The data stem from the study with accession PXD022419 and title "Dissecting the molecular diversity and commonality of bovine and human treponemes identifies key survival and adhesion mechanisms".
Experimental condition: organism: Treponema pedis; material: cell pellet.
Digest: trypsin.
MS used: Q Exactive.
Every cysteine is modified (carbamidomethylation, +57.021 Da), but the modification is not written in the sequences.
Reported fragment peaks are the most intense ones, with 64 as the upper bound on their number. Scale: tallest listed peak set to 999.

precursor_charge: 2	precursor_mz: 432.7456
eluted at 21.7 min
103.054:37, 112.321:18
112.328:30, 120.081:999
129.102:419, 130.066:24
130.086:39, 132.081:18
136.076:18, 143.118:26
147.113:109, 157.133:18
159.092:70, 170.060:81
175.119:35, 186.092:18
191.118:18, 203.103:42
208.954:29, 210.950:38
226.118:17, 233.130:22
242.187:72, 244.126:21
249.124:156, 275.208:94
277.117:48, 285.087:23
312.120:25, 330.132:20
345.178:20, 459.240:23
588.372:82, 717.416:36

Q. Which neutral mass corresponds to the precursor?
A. 863.477 Da, which is the difference m/z − 1.00728 multiplied by 2.

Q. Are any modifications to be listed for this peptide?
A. The answer is no.

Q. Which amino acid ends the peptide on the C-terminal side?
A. Lysine, K.

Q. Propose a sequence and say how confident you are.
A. FEEALKK, 0.90

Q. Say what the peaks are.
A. 120.081 is F immonium, 129.102 is y1-H2O, 249.124 is a2, 147.113 is y1, 275.208 is y2, 588.372 is y5, 242.187 is internal LK, 277.117 is b2, 130.086 is y1-NH3, 717.416 is y6, 312.120 is internal EEA-H2O, 330.132 is internal EEA